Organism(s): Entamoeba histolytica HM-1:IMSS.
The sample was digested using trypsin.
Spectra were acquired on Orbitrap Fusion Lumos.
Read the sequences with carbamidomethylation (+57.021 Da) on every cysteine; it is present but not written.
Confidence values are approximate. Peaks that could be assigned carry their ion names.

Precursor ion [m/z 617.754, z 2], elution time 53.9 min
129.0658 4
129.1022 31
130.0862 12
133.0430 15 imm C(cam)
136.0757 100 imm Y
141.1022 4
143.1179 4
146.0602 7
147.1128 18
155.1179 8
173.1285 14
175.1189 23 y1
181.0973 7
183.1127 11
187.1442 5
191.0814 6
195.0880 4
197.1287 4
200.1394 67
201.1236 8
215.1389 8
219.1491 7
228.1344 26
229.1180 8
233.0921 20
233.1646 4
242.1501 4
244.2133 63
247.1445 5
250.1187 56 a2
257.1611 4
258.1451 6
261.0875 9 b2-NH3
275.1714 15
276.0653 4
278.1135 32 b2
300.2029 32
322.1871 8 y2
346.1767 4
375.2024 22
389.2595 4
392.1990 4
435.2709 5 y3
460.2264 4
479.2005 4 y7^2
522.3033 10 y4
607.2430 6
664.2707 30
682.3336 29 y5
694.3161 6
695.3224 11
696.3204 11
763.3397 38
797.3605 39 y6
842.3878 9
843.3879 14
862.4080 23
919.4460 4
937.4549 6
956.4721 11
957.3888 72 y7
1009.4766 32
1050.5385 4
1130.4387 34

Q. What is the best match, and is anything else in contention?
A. NYCDCSLFR
Reliability: 99%

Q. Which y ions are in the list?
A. y1, y2, y3, y4, y5, y6 and y7.

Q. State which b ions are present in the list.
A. b2.

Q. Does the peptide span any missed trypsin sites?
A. No missed sites.

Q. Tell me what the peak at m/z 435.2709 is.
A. The peak at m/z 435.2709 comes from y3, that is, the last 3 residues (LFR), charge 1+.